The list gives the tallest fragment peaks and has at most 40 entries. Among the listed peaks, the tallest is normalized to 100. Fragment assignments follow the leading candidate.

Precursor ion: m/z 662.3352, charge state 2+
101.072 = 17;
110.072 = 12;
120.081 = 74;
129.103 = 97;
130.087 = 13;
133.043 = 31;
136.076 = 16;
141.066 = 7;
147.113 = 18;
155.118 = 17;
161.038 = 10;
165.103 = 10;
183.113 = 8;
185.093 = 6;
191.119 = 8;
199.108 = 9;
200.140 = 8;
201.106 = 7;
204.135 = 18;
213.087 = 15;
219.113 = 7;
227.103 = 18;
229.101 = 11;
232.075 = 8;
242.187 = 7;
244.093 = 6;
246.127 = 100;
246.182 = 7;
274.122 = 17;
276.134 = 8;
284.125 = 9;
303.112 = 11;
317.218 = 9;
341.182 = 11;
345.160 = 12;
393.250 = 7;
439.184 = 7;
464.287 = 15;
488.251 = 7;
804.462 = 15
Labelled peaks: 129.103 y1-18; 120.081 F immonium; 204.135 y2; 147.113 y1; 101.072 Q immonium; 464.287 y4; 804.462 y7; 130.087 y1-17; 341.182 int. PDK; 317.218 y3; 276.134 b2; 488.251 int. PDKF
Best match: FQEDPDKFLGK 0.99
Theoretical neutral mass: 1322.6507 Da; Bonds covered: 6 of 10; Order not fixed by the main ion series: F1-Q2, E3-D4, P5-K7

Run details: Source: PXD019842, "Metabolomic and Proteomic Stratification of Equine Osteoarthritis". This sample is of Equus caballus origin. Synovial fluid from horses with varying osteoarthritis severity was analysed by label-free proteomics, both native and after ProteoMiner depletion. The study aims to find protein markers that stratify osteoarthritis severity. Digestion: trypsin. Measurements were performed with Q Exactive as the instrument.